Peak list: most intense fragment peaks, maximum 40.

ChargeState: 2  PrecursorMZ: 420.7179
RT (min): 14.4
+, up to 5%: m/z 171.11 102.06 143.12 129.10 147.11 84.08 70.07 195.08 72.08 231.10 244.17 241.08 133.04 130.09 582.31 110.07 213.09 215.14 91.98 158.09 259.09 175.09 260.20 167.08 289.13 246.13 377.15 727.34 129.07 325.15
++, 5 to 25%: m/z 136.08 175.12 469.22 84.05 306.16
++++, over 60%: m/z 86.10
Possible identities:
1) LGSYC[+57.0215]IK [probable]
PTMs: carbamidomethylation on C5 | Theoretical neutral mass: 839.4211 Da | Mass error: +0.1 ppm | Share of listed intensity explained: 64% | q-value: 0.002 | Order taken from the database: S3-C5
Marked peaks:
m/z 86.10: immonium L/I
m/z 136.08: immonium Y
m/z 171.11: b2
m/z 143.12: a2
m/z 129.10: y1-H2O
m/z 147.11: y1
m/z 84.08: immonium K-NH3
m/z 133.04: immonium C(cam)
m/z 130.09: y1-NH3
m/z 260.20: y2
m/z 727.34: y6

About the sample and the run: Proteins were subjected to digestion with trypsin. The fragmentation method was HCD, and the measurements were made on Q Exactive.